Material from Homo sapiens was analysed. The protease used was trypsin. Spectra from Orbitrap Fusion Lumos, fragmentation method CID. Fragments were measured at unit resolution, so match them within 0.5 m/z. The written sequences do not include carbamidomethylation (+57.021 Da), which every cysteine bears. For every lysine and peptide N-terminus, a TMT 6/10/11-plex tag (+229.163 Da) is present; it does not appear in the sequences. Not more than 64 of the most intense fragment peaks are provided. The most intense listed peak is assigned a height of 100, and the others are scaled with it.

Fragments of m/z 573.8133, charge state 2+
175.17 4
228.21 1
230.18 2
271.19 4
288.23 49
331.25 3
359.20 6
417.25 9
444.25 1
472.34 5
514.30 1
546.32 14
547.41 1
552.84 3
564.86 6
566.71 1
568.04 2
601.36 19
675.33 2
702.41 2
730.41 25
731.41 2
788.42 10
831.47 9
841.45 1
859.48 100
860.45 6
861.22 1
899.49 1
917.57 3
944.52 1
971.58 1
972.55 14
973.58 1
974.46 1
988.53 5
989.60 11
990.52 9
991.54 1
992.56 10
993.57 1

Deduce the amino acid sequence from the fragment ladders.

The precursor at m/z 573.8133 with charge 2+ has a neutral mass of 1145.612 Da.

With water plus a proton (19.018) as the starting point, the y ladder from the C-terminus reads:
y1 175.17: +156.15 = R
y2 288.23: +113.06 = L/I
y3 417.25: +129.02 = E
y4 546.32: +129.07 = E
y5 675.33: +129.01 = E
y6 788.42: +113.09 = L/I
The whole peptide (MH+) lies 358.20 above the last y ion, matching E with the terminal +229.16

We read the b series from the N-terminus, starting from a proton (1.007):
b1 359.20: +358.19 = E with the terminal +229.16
b2 472.34: +113.14 = L/I
b3 601.36: +129.02 = E
b4 730.41: +129.05 = E
b5 859.48: +129.07 = E
b6 972.55: +113.07 = L/I
End of the b ladder to MH+ - H2O: 156.06 = R

Sequence matched: ELEEELR (theoretical mass 1145.613 Da). These steps cannot tell L from I.

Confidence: 99%
Ions assigned:
175.17,y1
288.23,y2
417.25,y3
546.32,y4
675.33,y5
788.42,y6
359.20,b1
472.34,b2
601.36,b3
730.41,b4
859.48,b5
972.55,b6
271.19,y2-NH3
841.45,b5-H2O
331.25,a1
702.41,a4
831.47,a5
564.86,precursor-H2O²⁺
547.41,y4 M+1
731.41,b4 M+1
860.45,b5 M+1
973.58,b6 M+1